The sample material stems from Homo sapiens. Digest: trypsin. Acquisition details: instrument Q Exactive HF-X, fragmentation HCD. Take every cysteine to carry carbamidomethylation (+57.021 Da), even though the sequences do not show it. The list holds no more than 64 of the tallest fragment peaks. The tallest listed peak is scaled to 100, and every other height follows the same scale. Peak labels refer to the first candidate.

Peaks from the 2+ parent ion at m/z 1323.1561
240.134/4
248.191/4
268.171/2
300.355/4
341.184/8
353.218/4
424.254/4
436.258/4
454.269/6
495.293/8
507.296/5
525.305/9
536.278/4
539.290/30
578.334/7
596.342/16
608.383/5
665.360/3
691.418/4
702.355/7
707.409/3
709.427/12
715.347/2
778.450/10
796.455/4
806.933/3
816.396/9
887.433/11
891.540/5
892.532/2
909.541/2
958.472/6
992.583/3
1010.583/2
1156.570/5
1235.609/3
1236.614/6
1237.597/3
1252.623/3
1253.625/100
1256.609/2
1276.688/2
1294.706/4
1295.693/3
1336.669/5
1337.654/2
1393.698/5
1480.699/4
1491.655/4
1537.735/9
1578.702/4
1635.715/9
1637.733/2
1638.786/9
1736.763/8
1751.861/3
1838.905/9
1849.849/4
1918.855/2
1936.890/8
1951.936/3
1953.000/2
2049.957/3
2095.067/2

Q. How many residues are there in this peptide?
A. A total of 27 residues.

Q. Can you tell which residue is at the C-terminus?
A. That is arginine (R).

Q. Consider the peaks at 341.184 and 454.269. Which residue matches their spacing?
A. A gap of 113.085 fits leucine or isoleucine (L/I), residue mass 113.084.

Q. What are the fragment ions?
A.
- y2, 268.171
- y5, 539.290
- y6, 702.355
- y7, 816.396
- y8, 887.433
- y9, 958.472
- y11, 1156.570
- y12, 1253.625
- y14, 1491.655
- y15, 1578.702
- y16, 1635.715
- y17, 1736.763
- y18, 1849.849
- y19, 1936.890
- y20, 2049.957
- b4, 341.184
- b5, 454.269
- b6, 525.305
- b7, 596.342
- b8, 709.427
- b9, 796.455
- b10, 909.541
- b11, 1010.583
- y12-H2O, 1235.609
- y13-H3PO4, 1336.669
- y14-H3PO4, 1393.698
- y16-H3PO4, 1537.735
- y17-H3PO4, 1638.786
- y18-H3PO4, 1751.861
- y19-H3PO4, 1838.905
- y19-H2O, 1918.855
- b5-H2O, 436.258
- b6-H2O, 507.296
- b7-H2O, 578.334
- b8-H2O, 691.418
- b9-H2O, 778.450
- b10-H2O, 891.540
- b11-H2O, 992.583
- b15-H3PO4, 1294.706
- internal PAA, 240.134
- internal PAAL, 353.218
- internal PAALA, 424.254
- internal PAALAA, 495.293

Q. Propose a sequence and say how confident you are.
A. TPAALAALSLTGSGT(+79.97)PPTAANYPSSSR(+6.02) (very strong, 98%)

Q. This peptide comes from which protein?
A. Serine/arginine repetitive matrix protein 2 (SRRM2, Q9UQ35), residues 2302 to 2328.